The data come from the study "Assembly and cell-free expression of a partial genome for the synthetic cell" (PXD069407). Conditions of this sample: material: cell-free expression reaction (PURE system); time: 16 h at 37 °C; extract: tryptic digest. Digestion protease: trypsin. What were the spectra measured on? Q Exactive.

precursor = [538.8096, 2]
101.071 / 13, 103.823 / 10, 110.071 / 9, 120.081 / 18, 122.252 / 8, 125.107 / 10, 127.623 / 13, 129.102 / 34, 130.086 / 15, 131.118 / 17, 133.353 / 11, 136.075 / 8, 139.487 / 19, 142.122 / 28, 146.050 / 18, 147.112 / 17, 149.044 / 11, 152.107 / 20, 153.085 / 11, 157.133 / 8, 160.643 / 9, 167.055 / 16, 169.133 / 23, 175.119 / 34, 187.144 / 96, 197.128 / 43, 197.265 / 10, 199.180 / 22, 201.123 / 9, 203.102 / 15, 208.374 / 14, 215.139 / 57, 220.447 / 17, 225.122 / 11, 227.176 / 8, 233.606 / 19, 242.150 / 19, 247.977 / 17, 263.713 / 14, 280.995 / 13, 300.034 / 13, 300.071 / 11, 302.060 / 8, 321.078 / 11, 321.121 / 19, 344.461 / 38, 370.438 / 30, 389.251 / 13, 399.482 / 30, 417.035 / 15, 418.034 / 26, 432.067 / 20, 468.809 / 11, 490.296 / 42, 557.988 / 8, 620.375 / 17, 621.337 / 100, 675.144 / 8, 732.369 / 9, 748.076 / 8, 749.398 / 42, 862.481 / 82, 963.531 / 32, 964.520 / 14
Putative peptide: LTLQMTTLR
How sure: 0.99
Modifications: none | Chemical formula: C46H85N13O14S | Calculated monoisotopic mass: 1075.6060 Da | Precursor error: -1.2 ppm | Backbone bonds with an ion: 7 of 8 | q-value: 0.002 | Order not shown by the fragments: T7-L8
What each peak is: 101.071 -> imm Q, 175.119 -> y1, 187.144 -> a2, 197.128 -> b2-18, 203.102 -> TT internal, 215.139 -> b2, 242.150 -> LQ internal, 389.251 -> y3, 490.296 -> y4, 621.337 -> y5, 732.369 -> y6-17, 749.398 -> y6, 862.481 -> y7, 963.531 -> y8